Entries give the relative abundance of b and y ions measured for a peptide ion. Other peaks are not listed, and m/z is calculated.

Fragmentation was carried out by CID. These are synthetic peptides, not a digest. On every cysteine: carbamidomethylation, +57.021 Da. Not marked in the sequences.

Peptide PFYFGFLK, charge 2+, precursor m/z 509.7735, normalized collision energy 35
245.128	22% [b2];
260.197	1% [y2];
407.265	1% [y3];
408.192	8% [b3];
464.287	8% [y4];
555.260	2% [b4];
611.355	20% [y5];
612.282	8% [b5];
759.350	5% [b6];
774.419	100% [y6];
872.434	4% [b7];
921.487	27% [y7]

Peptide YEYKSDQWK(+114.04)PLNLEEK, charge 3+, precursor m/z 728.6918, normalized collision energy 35
276.155	3% [y2];
292.639	2% [b4++];
293.113	11% [b2];
421.735	8% [y7++];
456.177	3% [b3];
518.282	2% [y4];
542.803	11% [y8++];
550.738	2% [b8++];
584.271	2% [b4];
632.325	7% [y5];
635.843	7% [y9++];
671.807	37% [b9++];
699.872	6% [y10++];
720.333	3% [b10++];
745.409	3% [y6];
776.875	2% [b11++];
786.330	9% [b6];
800.902	2% [y12++];
833.897	1% [b12++];
842.462	100% [y7];
864.949	6% [y13++];
890.439	2% [b13++];
914.389	9% [b7];
946.481	21% [y14++];
954.960	7% [b14++];
1011.002	5% [y15++];
1019.481	3% [b15++];
1084.600	5% [y8];
1100.468	10% [b8];
1342.606	4% [b9]

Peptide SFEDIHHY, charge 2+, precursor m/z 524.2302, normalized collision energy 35
182.081	21% [y1];
235.108	37% [b2];
285.145	2% [y4++];
319.140	15% [y2];
364.150	7% [b3];
365.164	1% [b6++];
407.180	21% [y6++];
433.693	54% [b7++];
456.199	30% [y3];
479.177	20% [b4];
480.714	25% [y7++];
569.283	18% [y4];
592.261	5% [b5];
684.310	44% [y5];
729.320	8% [b6];
813.353	100% [y6];
866.379	24% [b7]

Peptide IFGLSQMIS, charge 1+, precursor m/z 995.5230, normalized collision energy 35
431.265	1% [b4];
478.233	2% [y4];
565.265	4% [y5];
646.356	11% [b6];
735.371	5% [y7];
777.396	40% [b7];
890.480	100% [b8]

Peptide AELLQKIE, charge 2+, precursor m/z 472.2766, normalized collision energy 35
148.060	27% [y1];
201.087	56% [b2];
261.145	14% [y2];
314.171	51% [b3];
342.208	6% [b6++];
372.237	46% [y6++];
389.239	37% [y3];
398.750	40% [b7++];
427.255	40% [b4];
436.758	3% [y7++];
517.298	82% [y4];
555.314	20% [b5];
630.382	71% [y5];
683.409	29% [b6];
743.466	88% [y6];
796.493	100% [b7]